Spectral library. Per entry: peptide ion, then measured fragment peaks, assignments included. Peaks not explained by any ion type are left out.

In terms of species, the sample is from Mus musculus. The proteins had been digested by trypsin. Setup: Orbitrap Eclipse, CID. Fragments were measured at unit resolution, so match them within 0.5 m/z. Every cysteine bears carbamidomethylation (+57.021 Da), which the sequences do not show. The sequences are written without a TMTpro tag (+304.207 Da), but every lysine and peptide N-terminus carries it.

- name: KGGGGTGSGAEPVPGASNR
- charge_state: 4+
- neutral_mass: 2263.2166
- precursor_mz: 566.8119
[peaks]
(301.39,42) [y6++]
(399.49,34) [y8++]
(447.18,28) [y4+]
(464.00,3) [y9++]
(504.43,5) [y5+]
(505.46,1) [y5+ isotope]
(601.48,50) [y6+]
(602.60,11) [y6+ isotope]
(606.30,11) [b8++]
(634.44,12) [b9++]
(670.20,25) [b10++ or y15-H2O++]
(734.74,100) [b11++]
(797.62,43) [y8+]
(798.61,13) [y8+ isotope]
(832.89,66) [b13++]
Confidence: 0.99

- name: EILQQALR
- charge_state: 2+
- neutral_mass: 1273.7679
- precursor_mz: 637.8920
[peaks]
(359.27,8) [y3+]
(406.44,9) [a1+]
(434.49,74) [b1+]
(487.49,11) [y4+]
(519.40,9) [a2+]
(547.47,65) [b2+]
(629.25,80) [p-H2O++]
(660.61,60) [b3+]
(728.55,30) [y6+]
(788.64,53) [b4+]
(789.70,20) [b4+ isotope]
(841.67,100) [y7+]
(842.51,13) [y7+ isotope]
(916.63,36) [b5+]
(970.65,28) [b6-NH3+]
(987.74,60) [b6+]
(988.55,13) [b6+ isotope]
(1100.74,80) [b7+]
(1101.66,22) [b7+ isotope]
Confidence: 0.99